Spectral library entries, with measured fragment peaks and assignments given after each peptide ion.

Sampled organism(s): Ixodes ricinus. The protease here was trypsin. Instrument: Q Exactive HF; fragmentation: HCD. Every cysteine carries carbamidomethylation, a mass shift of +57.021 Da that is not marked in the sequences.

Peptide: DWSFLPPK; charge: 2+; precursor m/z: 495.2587
(341.22 100) = y3+
(274.12 48) = a2+
(307.29 43)
(244.17 29) = y2+
(136.08 27)
(130.07 18)
(688.40 17) = y6+
(307.24 17)
(143.05 14)
(302.12 12) = b2+
(284.10 11) = b2-H2O+
(132.08 11)
(187.09 11)
(979.01 11)
(159.09 10) = W immonium
(120.08 10) = F immonium
(592.35 10)
(761.57 9)
(235.11 9) = SF internal
(254.08 8)
(115.85 8)
(314.15 8)
(541.04 8)
(208.65 7)
(437.94 7)
(147.11 7) = y1+
P(correct): 0.95

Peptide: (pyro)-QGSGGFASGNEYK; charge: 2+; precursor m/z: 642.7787
(230.50 100)
(370.14 70) = b5+
(307.28 59)
(768.35 44) = y7+
(697.32 34) = y6+
(555.46 30)
(313.11 29) = b4+
(352.12 24) = b5-H2O+
(120.08 21) = F immonium
(310.17 19) = y2+
(577.07 18)
(147.11 18) = y1+
(504.40 15)
(544.23 15)
(117.98 14)
P(correct): 0.99